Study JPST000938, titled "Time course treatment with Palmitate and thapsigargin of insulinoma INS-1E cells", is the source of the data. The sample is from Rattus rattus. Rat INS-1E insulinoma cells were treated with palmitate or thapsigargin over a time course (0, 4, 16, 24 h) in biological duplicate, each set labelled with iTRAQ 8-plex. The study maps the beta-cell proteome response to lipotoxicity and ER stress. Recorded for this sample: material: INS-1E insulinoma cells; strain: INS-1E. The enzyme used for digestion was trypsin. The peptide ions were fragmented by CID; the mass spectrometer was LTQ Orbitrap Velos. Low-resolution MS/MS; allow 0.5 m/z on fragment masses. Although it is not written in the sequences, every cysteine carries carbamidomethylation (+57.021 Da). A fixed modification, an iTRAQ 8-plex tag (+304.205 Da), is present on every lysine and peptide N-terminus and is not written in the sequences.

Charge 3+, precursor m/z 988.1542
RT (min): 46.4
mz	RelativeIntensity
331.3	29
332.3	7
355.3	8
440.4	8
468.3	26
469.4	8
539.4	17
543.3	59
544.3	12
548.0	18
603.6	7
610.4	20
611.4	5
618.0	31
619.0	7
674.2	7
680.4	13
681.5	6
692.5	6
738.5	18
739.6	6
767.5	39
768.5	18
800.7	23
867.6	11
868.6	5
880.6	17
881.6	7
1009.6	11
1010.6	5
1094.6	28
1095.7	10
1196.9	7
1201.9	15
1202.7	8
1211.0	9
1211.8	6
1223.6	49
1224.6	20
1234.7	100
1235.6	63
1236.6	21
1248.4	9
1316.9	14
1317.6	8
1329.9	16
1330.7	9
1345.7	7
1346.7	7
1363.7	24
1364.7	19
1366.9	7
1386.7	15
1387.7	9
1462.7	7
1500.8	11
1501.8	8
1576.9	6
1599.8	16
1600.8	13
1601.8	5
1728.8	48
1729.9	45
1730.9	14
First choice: YAAQENLEYNVEPQEISHPDVGR
Est. probability: 99%
Molecular formula: C122[13C]7H196N35[15N]O44; Intensity explained: 87%; Bonds covered: 17 of 22; From protein: F-box only protein 21 (Predicted) (Fbxo21, A6J1M6); Position in protein: 567-589; Neutral mass: 2961.441 Da
Assigned peaks:
m/z 331.3: y3
m/z 440.4: a1
m/z 468.3: b1
m/z 469.4: b1 iso1
m/z 539.4: b2
m/z 543.3: y5
m/z 544.3: y5 iso1
m/z 548.0: b7++
m/z 610.4: b3
m/z 611.4: b3 iso1
m/z 618.0: y11++
m/z 680.4: y6
m/z 681.5: y6 iso1
m/z 738.5: b4
m/z 739.6: b4 iso1
m/z 767.5: y7
m/z 768.5: y7 iso1
m/z 800.7: b11++
m/z 867.6: b5
m/z 868.6: b5 iso1
m/z 880.6: y8
m/z 881.6: y8 iso1
m/z 1009.6: y9
m/z 1010.6: y9 iso1
m/z 1094.6: b7
m/z 1095.7: b7 iso1
m/z 1201.9: b18-H2O++
m/z 1211.0: b18++
m/z 1223.6: b8
m/z 1224.6: b8 iso1
m/z 1234.7: y11
m/z 1235.6: y11 iso1
m/z 1248.4: y22++
m/z 1316.9: b20++
m/z 1345.7: y12-H2O
m/z 1363.7: y12
m/z 1364.7: y12 iso1
m/z 1386.7: b9
m/z 1387.7: b9 iso1
m/z 1462.7: y13
m/z 1500.8: b10
m/z 1501.8: b10 iso1
m/z 1576.9: y14
m/z 1599.8: b11
m/z 1600.8: b11 iso1
m/z 1728.8: b12
m/z 1729.9: b12 iso1